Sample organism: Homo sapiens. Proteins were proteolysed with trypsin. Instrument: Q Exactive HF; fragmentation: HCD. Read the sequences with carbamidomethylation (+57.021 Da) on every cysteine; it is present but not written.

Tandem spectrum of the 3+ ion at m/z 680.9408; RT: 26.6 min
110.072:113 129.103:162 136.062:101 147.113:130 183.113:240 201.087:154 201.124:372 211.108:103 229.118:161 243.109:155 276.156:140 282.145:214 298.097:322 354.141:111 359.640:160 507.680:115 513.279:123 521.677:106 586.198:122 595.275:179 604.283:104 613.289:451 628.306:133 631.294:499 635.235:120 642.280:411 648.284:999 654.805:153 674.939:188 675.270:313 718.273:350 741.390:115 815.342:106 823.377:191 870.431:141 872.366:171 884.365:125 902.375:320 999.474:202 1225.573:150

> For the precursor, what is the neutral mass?
The expression (m/z − 1.00728) × 3 evaluates to 2039.801 Da.

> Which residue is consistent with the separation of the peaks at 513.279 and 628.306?
Gap of 115.027 observed, consistent with residue mass 115.027 for aspartate (D).

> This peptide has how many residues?
Length: 17 residues.

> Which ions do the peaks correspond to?
147.113 is y1 +K; 513.279 is y5; 628.306 is y6 +D; 741.390 is y7 +I; 870.431 is y8 +E; 999.474 is y9 +E; 1225.573 is y11 +PE; 613.289 is y11++; 872.366 is y15++; 298.097 is b2 +CH; 635.235 is b5 +AEH; 521.677 is b8++ +T[Phospho]PE; 586.198 is b9++ +E; 129.103 is y1-H2O; 201.124 is y2-NH3; 604.283 is y11-H2O++; 654.805 is y12-H3PO4++; 823.377 is y15-H3PO4++; 718.273 is b6-H3PO4; 359.640 is b6-H3PO4++; 648.284 is parent-H3PO4+++; 674.939 is parent-H2O+++; 675.270 is parent-NH3+++; 201.087 is internal AE; 229.118 is internal ID; 354.141 is internal DHT; 110.072 is Imm-H

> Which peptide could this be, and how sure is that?
CHAEHT[Phospho]PEEEIDHTGAK
ID confidence: almost certain
Close rivals: none close

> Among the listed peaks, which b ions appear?
b2, b5, b8 and b9.

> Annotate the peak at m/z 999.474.
m/z 999.474 is identified as y9, representing the last 9 residues (EEIDHTGAK), charge 1+.

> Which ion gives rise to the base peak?
That's parent-H3PO4+++ at m/z 648.284, in other words the whole peptide after loss of phosphoric acid.

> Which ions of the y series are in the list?
y1, y5, y6, y7, y8, y9, y11 and y15.